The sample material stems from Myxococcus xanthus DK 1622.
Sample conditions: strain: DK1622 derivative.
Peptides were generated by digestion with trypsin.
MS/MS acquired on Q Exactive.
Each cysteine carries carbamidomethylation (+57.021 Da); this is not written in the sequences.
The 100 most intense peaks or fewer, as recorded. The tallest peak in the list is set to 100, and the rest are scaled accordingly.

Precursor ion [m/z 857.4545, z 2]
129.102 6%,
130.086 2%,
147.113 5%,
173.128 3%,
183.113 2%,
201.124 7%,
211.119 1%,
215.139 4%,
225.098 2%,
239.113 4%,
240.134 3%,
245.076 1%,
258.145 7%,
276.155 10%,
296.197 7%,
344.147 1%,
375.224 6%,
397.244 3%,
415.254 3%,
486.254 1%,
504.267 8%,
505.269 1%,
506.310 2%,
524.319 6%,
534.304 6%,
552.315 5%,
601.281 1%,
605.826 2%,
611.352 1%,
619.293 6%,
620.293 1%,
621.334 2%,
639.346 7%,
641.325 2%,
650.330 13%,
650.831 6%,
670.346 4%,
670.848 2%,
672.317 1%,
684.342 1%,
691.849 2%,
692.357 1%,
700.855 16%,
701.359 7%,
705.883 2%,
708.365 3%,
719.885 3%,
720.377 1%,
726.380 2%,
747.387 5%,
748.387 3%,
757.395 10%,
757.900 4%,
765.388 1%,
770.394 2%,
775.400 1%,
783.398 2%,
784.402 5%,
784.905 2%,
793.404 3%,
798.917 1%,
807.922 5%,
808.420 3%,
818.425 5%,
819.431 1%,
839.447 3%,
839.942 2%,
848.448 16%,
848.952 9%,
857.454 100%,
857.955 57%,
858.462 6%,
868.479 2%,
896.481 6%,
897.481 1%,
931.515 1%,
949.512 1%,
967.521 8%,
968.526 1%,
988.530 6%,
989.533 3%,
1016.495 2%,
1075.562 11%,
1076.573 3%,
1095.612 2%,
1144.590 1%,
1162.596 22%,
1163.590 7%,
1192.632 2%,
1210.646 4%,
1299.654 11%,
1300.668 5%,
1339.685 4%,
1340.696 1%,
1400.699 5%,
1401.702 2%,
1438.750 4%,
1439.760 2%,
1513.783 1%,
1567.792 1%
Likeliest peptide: VTITHSSGLAKDEVEK
Probability correct: 99%
Molecular formula: C73H124N20O27
Theoretical neutral mass: 1712.8945 Da
Intensity explained: 96%
Protein: Chaperone protein DnaK (dnaK, A0AAE6KSK2)
Residues: 492-507
Organism: Myxococcus xanthus
Stretches of unproven order: none
Assigned peaks: y(1)-H2O 129.102; y(1)-NH3 130.086; y(1) 147.113; a(2) 173.128; b(2)-H2O 183.113; b(2) 201.124; int. TH-CO 211.119; int. TI 215.139; int. HS 225.098; int. TH 239.113; int. DE 245.076; y(2)-H2O 258.145; y(2) 276.155; b(3)-H2O 296.197; int. DEV 344.147; y(3) 375.224; b(4)-H2O 397.244; b(4) 415.254; y(4)-H2O 486.254; y(4) 504.267; y(4) isotope 505.269; a(5) 524.319; b(5)-H2O 534.304; b(5) 552.315; y(5)-H2O 601.281; b(12)++ 605.826; a(6) 611.352; y(5) 619.293; y(5) isotope 620.293; b(6)-H2O 621.334; b(6) 639.346; y(12)-H2O++ 641.325; y(12)++ 650.330; y(12)++ isotope 650.831; b(13)++ 670.346; b(13)++ isotope 670.848; y(13)-H2O++ 691.849; y(13)-H2O++ isotope 692.357; y(13)++ 700.855; y(13)++ isotope 701.359; b(7)-H2O 708.365; b(14)++ 719.885; b(7) 726.380; y(6) 747.387; y(6) isotope 748.387; y(14)++ 757.395; y(14)++ isotope 757.900; b(8)-H2O 765.388; b(15)-H2O++ 775.400; b(8) 783.398; b(15)++ 784.402; b(15)++ isotope 784.905; y(15)-H2O++ 798.917; y(15)++ 807.922; y(15)++ isotope 808.420; y(7) 818.425; y(7) isotope 819.431; precursor-H2O++ 848.448; precursor-H2O++ isotope 848.952; precursor++ 857.454; precursor++ isotope 857.955; precursor++ 2nd isotope 858.462; b(9) 896.481; b(9) isotope 897.481; y(8) 931.515; b(10)-H2O 949.512; b(10) 967.521; b(10) isotope 968.526; y(9) 988.530; y(9) isotope 989.533; y(10) 1075.562; y(10) isotope 1076.573; b(11) 1095.612; y(11)-H2O 1144.590; y(11) 1162.596; y(11) isotope 1163.590; b(12)-H2O 1192.632; b(12) 1210.646; y(12) 1299.654; y(12) isotope 1300.668; b(13) 1339.685; b(13) isotope 1340.696; y(13) 1400.699; y(13) isotope 1401.702; b(14) 1438.750; b(14) isotope 1439.760; y(14) 1513.783; b(15) 1567.792